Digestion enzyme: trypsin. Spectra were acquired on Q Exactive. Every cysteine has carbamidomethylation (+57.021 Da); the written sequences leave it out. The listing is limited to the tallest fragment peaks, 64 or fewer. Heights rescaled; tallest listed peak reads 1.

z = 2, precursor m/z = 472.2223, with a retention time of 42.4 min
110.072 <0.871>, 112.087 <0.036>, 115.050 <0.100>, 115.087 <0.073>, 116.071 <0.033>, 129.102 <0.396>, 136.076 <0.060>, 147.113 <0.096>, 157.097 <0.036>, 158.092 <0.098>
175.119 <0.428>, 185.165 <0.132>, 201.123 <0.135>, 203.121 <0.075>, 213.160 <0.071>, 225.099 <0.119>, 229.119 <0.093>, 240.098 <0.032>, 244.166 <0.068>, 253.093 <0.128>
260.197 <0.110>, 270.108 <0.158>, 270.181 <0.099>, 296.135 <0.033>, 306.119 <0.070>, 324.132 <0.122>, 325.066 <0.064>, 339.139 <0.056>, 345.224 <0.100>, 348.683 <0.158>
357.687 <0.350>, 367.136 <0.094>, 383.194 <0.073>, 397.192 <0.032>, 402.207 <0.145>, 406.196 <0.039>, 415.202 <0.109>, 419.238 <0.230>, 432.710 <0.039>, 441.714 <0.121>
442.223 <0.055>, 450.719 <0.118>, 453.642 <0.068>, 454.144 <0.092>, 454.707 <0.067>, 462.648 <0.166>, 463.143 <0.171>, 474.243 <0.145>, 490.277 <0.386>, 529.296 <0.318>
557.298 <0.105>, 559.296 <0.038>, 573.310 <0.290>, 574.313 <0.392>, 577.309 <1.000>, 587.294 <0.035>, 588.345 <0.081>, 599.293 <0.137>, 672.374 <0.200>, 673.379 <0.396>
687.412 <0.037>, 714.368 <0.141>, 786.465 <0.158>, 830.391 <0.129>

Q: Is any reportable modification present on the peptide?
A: Yes. Present: carbamylation on the N-terminus.

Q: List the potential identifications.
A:
- [Carbamyl]-ADHSAPFR (90%)

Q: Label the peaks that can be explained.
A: Imm-H = 110.072; Imm-R-NH3 = 112.087; b1 = 115.050; y1-NH3 = 158.092; y1 = 175.119; internal-HS = 225.099; internal-DH = 253.093; internal-HSA = 296.135; a3 = 339.139; y6-H2O++ = 348.683; y6++ = 357.687; b3 = 367.136; y7-H2O++ = 406.196; y7++ = 415.202; y3 = 419.238; y4 = 490.277; y5-H2O = 559.296; y5 = 577.309; y6 = 714.368

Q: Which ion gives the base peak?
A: The peak at m/z 577.309 is the ion y5, which here means the last 5 residues (SAPFR), charge 1+.

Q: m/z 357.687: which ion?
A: The annotation at m/z 357.687 is y6++, which stands for the last 6 residues (HSAPFR), charge 2+.